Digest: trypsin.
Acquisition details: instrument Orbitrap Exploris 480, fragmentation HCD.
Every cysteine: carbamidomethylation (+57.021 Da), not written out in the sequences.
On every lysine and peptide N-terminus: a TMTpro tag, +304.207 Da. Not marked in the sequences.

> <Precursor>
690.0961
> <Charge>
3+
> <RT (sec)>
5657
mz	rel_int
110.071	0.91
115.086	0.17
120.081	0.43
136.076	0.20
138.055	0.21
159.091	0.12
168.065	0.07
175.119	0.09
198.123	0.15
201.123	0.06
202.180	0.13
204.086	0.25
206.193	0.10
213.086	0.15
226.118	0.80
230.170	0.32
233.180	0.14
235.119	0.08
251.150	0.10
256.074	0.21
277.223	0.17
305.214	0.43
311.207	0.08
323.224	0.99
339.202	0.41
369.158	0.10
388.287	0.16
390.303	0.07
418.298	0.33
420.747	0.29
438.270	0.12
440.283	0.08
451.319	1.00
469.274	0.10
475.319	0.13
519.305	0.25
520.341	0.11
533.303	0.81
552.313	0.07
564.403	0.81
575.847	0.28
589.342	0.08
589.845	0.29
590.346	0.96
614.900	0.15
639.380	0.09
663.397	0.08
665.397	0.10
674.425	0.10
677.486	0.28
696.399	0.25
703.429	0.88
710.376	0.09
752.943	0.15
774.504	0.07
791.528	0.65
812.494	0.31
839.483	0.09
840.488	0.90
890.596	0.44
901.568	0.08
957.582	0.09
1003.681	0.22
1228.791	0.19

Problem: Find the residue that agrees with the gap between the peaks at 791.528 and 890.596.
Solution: With a residue mass of 99.068, valine (V) matches the gap of 99.068.

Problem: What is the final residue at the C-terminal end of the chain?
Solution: Residue: lysine (K).

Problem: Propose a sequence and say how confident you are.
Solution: IGDLHPQIVNLLK
Probability correct: 0.99

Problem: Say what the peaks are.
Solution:
110.071  imm. H
198.123  PQ-CO internal
226.118  PQ internal
235.119  HP internal
251.150  LH internal
305.214  cleaved tag
339.202  PQI internal
390.303  a1+
418.298  b1+
420.747  b5++
438.270  PQIV internal
440.283  IVNL internal
451.319  y1+
469.274  b6++
475.319  b2+
533.303  b7++
552.313  PQIVN internal
564.403  y2+
589.845  b8++
590.346  b3+
614.900  y8++
639.380  b9++
665.397  PQIVNL internal
677.486  y3+
696.399  b10++
703.429  b4+
752.943  b11++
774.504  y4-NH3+
791.528  y4+
812.494  a5+
840.488  b5+
890.596  y5+
1003.681  y6+
1228.791  y8+

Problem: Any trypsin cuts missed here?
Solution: No missed cleavages.

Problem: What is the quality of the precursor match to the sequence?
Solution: The calculated m/z comes out at 690.0973, for an error of -1.8 ppm.

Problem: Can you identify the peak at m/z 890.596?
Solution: Ion y5+ is the peak at m/z 890.596: the last 5 residues (VNLLK), charge 1+.